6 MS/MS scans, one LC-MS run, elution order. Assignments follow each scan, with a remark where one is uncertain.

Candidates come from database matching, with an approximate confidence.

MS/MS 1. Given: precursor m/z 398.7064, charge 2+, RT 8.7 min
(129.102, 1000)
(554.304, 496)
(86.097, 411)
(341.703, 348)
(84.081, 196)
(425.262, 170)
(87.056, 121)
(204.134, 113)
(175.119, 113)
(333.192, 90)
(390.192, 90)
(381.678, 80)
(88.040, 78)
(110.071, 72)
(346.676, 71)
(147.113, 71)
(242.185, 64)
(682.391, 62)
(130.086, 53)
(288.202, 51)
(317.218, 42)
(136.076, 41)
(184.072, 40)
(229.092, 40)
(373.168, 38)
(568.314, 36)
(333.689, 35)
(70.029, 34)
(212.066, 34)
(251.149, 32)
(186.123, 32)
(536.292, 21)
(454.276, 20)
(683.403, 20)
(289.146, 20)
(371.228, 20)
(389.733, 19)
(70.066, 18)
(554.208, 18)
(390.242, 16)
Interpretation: NNNHAVK (90%)
Chemical formula: C32H53N13O11
Monoisotopic mass: 795.3987 Da
Intensity explained: 41%
Cleavages seen: 4 of 6
Fragment assignments:
147.113 y1
317.218 y3
454.276 y4
568.314 y5
229.092 b2
129.102 y1-H2O
130.086 y1-NH3
212.066 b2-NH3
87.056 a1
390.192 precursor-NH3(2+)
84.081 imm K-NH3
110.071 imm H

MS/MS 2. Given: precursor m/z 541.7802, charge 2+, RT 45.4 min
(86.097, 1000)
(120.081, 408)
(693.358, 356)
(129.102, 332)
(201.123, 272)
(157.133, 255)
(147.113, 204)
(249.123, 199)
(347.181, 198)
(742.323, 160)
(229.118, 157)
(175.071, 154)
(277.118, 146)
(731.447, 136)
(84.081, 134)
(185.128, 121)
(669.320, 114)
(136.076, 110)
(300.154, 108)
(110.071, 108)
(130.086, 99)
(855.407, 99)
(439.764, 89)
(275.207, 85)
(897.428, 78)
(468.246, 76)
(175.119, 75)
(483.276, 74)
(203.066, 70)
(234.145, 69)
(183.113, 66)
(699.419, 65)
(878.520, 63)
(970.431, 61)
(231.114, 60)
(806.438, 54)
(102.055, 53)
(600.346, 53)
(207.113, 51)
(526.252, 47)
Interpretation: EFLPQSYAK (99%)
Chemical formula: C51H75N11O15
Monoisotopic mass: 1081.5444 Da
Intensity explained: 60%
Cleavages seen: 4 of 8
Fragment assignments:
147.113 y1
468.246 y4
693.358 y6
347.181 y6(2+)
806.438 y7
277.118 b2
129.102 y1-H2O
130.086 y1-NH3
201.123 y2-NH3
102.055 a1
249.123 a2
84.081 imm K-NH3
86.097 imm L/I
120.081 imm F
136.076 imm Y
Probably co-isolated: LDISEYESK (2+, m/z 542.26): b2 229.118, y2 234.145, y4 526.252, y6 742.323, y7 855.407, y8 970.431

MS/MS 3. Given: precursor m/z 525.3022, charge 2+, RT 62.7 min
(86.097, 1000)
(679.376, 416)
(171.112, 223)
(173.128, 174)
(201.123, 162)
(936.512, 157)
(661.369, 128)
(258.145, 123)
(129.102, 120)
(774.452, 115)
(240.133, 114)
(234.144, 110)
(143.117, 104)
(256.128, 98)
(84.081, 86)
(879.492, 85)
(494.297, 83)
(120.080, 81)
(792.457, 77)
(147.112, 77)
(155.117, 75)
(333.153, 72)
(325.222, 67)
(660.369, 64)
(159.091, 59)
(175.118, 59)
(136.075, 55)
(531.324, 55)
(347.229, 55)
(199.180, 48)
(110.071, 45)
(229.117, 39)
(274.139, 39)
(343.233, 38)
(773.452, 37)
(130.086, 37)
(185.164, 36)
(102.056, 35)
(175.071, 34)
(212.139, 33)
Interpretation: LGSIGQFLSK (99%)
Chemical formula: C48H80N12O14
Monoisotopic mass: 1048.5917 Da
Intensity explained: 80%
Cleavages seen: 8 of 9
Fragment assignments:
147.112 y1
234.144 y2
347.229 y3
494.297 y4
679.376 y6
792.457 y7
879.492 y8
936.512 y9
171.112 b2
258.145 b3
129.102 y1-H2O
130.086 y1-NH3
661.369 y6-H2O
774.452 y7-H2O
240.133 b3-H2O
143.117 a2
173.128 int(SI-CO)
201.123 int(SI)
333.153 int(GQF)
84.081 imm K-NH3
86.097 imm L/I
120.080 imm F
Probably co-isolated: SSVIESLVGR (2+, m/z 523.79): b2 175.071, y1 175.118, b3 274.139, y5 531.324, y6 660.369, y7 773.452

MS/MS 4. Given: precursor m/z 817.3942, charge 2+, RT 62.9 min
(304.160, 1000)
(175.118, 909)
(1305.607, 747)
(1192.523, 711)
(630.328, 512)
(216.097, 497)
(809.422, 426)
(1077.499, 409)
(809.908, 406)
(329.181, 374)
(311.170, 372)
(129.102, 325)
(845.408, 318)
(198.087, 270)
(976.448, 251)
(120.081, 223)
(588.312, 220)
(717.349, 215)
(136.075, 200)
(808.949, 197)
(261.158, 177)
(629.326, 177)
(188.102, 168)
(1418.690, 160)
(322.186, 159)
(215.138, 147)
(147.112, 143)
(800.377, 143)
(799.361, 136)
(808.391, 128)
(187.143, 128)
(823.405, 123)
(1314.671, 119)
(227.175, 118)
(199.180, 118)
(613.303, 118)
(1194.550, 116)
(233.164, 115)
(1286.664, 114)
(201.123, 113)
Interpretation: NTILDTMQEGQIDR (99%)
Chemical formula: C66H112N20O26S
Monoisotopic mass: 1632.7777 Da
Intensity explained: 55%
Cleavages seen: 9 of 13
Fragment assignments:
175.118 y1
588.312 y5
717.349 y6
845.408 y7
976.448 y8
1077.499 y9
1192.523 y10
1305.607 y11
1418.690 y12
216.097 b2
329.181 b3
198.087 b2-H2O
311.170 b3-H2O
188.102 a2
808.391 precursor-H2O(2+)
187.143 int(TI-CO)
199.180 int(IL-CO)
215.138 int(TI)
227.175 int(IL)

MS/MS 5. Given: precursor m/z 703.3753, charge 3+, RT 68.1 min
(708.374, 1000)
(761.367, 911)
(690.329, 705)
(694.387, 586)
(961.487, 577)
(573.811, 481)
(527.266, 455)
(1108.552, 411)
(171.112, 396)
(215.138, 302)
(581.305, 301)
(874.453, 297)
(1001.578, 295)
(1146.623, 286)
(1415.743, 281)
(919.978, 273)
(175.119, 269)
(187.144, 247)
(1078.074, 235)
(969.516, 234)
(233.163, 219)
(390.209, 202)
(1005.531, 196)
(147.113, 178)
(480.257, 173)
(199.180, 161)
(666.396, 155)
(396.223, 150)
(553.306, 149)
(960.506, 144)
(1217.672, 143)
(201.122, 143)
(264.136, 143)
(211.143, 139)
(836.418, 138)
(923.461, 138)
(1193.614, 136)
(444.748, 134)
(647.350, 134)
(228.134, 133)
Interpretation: VAVSVDHLEEDVQKEVLAK (60%); or something unlisted (40%)
Fragment assignments:
147.113 y1
919.978 y16(2+)
969.516 y17(2+)
171.112 b2
708.374 b7
201.122 y2-NH3
960.506 y17-H2O(2+)
553.306 b6-H2O

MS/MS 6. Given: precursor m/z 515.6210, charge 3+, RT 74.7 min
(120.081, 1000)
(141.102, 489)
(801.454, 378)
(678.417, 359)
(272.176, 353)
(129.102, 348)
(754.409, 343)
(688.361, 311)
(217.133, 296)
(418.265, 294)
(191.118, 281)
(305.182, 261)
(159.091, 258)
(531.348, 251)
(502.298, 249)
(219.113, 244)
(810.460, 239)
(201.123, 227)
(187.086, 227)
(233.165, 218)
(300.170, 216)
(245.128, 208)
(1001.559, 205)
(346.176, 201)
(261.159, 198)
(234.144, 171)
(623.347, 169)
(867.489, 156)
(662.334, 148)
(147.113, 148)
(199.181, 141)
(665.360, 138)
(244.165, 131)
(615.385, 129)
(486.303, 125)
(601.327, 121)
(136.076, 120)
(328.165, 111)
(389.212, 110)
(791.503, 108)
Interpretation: LWPFTVISDGGKPK (99%)
Chemical formula: C74H113N17O19
Monoisotopic mass: 1543.8399 Da
Intensity explained: 38%
Cleavages seen: 7 of 13
Fragment assignments:
147.113 y1
244.165 y2
486.303 y5
601.327 y6
688.361 y7
1001.559 y10
623.347 y12(2+)
300.170 b2
129.102 y1-H2O
272.176 a2
328.165 int(PFT-H2O)
346.176 int(PFT)
120.081 imm F
159.091 imm W
Probably co-isolated: KLNPETALFIIASK (3+, m/z 515.64): y2 234.144, y3 305.182, y4 418.265, y5 531.348, y6 678.417, b7 754.409, y7 791.503, b8 867.489

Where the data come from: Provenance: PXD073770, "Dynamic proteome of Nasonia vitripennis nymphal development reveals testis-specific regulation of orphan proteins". The biological source of the sample is Nasonia vitripennis. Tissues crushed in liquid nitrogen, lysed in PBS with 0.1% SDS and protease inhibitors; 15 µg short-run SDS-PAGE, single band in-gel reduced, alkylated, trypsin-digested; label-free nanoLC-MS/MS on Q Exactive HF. Digestion was done with trypsin. The measurements were made on Q Exactive HF.